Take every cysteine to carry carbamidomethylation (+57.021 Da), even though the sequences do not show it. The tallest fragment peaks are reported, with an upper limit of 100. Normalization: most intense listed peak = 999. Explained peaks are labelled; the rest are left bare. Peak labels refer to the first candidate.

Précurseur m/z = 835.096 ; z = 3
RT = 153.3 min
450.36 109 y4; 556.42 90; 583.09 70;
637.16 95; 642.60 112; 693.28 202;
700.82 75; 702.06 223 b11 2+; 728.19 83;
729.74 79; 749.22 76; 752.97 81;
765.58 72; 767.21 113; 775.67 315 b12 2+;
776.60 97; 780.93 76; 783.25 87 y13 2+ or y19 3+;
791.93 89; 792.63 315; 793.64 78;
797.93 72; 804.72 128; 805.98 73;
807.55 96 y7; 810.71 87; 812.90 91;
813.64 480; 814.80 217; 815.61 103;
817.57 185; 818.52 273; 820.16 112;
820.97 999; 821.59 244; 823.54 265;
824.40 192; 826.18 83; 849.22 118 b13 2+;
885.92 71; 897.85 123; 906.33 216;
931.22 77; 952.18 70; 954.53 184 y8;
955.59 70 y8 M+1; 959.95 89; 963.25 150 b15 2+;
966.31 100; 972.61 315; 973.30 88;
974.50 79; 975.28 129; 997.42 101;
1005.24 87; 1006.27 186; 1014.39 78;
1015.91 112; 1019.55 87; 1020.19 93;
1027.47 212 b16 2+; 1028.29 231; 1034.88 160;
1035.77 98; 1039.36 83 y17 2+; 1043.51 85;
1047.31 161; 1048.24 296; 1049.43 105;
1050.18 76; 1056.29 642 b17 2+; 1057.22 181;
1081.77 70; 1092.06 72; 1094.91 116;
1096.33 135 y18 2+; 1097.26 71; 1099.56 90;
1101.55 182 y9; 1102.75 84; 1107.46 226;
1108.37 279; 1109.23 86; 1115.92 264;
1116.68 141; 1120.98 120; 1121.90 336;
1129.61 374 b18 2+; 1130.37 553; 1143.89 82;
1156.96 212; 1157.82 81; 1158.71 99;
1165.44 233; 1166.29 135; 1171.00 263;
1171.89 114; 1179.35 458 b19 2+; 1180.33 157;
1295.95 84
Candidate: (carb)-IRNEIIRATYEFFNNEGFVK
Posterior probability: 65%
Next best: none of these (35%)
Precursor neutral mass: 2502.266 Da

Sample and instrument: Source species: Bacillus subtilis subsp. subtilis str. 168. Recorded for this sample: strain: 168 trp+; material: cells; extract: Lys-C digest; method: LTQ Orbitrap Elite, CID. Fragmentation = CID. Fragment tolerance: 0.5 m/z.